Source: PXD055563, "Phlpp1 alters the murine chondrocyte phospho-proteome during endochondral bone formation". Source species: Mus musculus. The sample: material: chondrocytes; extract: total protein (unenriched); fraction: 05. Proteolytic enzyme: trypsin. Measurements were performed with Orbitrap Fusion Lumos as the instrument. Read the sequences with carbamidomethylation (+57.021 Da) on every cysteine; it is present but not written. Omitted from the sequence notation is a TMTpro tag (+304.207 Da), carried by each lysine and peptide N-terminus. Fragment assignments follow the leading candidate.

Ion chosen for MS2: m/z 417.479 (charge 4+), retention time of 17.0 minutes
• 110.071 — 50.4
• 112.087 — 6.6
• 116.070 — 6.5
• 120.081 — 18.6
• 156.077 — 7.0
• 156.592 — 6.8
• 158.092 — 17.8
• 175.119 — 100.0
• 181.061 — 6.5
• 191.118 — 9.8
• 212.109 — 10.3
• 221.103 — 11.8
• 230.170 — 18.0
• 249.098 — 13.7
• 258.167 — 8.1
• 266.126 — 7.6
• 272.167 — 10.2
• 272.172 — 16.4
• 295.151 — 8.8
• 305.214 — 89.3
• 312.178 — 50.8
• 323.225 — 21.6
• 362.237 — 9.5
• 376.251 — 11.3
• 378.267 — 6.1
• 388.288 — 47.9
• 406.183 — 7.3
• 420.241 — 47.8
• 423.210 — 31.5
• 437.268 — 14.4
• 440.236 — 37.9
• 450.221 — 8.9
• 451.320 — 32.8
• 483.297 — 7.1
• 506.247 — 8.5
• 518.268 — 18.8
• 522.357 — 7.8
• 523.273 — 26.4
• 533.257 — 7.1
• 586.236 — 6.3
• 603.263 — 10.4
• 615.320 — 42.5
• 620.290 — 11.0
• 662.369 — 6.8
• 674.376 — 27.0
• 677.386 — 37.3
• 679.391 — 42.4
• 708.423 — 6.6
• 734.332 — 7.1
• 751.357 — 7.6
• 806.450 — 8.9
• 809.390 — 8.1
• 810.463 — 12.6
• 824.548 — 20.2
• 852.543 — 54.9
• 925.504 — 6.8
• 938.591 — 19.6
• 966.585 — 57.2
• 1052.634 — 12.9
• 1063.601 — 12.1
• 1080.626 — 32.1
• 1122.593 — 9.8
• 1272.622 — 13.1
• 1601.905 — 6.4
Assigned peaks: imm(H) (110.071); imm(R-17) (112.087); y2^2+ (156.592); y1-17 (158.092); y1 (175.119); y3-17^2+ (212.109); internal QH (266.126); y2-17 (295.151); whole tag (305.214); y2 (312.178); b1 (420.241); y3-17 (423.210); y3 (440.236); y4-64 (523.273); y6-64 (751.357); a2 (824.548); b2 (852.543); a3 (938.591); b3 (966.585); a4 (1052.634); b4-17 (1063.601); b4 (1080.626)
Matches:
1. DKNNM[+15.9949]QHR (99%)
Modifications: oxidation on M5
Theoretical neutral mass: 1665.8866 Da
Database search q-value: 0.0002
From protein: Heterogeneous nuclear ribonucleoprotein H3 (Hnrnph3, D3Z3N4)
Taxon: Mus musculus
Stretches of unproven order: none